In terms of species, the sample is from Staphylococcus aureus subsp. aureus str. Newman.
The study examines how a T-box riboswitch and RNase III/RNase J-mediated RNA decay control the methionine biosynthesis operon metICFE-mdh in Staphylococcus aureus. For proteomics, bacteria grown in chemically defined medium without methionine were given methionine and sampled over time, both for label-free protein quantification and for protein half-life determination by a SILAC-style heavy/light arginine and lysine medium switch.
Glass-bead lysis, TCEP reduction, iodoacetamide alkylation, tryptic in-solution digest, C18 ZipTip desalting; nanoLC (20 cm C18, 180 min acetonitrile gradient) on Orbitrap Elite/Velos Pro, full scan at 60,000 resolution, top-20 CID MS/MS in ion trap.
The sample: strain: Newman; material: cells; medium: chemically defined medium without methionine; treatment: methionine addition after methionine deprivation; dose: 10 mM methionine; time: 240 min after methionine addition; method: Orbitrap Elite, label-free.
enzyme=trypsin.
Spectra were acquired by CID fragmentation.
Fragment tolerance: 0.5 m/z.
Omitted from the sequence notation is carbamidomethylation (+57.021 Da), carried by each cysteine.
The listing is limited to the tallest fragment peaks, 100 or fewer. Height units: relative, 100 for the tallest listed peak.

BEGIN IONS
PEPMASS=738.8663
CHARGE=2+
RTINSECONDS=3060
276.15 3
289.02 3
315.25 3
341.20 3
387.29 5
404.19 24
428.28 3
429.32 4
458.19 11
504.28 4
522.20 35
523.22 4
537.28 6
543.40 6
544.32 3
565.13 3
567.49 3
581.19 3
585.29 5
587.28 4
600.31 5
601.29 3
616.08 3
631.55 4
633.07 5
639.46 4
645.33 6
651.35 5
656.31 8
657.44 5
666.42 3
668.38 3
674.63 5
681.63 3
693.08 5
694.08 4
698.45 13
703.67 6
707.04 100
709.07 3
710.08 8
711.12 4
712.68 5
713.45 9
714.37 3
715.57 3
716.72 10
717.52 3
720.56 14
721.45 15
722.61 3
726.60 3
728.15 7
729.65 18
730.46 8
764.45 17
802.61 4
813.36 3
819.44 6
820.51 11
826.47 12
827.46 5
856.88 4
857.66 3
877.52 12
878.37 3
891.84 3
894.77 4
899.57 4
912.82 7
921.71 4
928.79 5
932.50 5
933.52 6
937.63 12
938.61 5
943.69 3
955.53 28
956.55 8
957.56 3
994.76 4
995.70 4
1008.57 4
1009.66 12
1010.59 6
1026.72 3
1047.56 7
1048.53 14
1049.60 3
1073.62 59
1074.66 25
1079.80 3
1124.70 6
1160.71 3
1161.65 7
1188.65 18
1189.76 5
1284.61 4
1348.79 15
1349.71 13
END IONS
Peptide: KCDPVILEPMM(ox)K - 60% or KCDPVILEPM(ox)MK - 40%
From protein: Elongation factor G (fusA, A6QEJ9); Residues: 595-606; Taxon: Staphylococcus aureus; Precursor neutral mass: 1475.718 Da
Annotated peaks (first sequence): 276.15 (y2-18) | 404.19 (b3) | 504.28 (y4-18) | 522.20 (y4) | 523.22 (y4+i) | 600.31 (b5) | 651.35 (y5) | 713.45 (b6) | 714.37 (b6+i) | 764.45 (y6) | 826.47 (b7) | 827.46 (b7+i) | 877.52 (y7) | 878.37 (y7+i) | 937.63 (b8-18) | 938.61 (b8-18+i) | 955.53 (b8) | 956.55 (b8+i) | 1073.62 (y9) | 1074.66 (y9+i) | 1188.65 (y10) | 1189.76 (y10+i) | 1348.79 (y11) | 1349.71 (y11+i)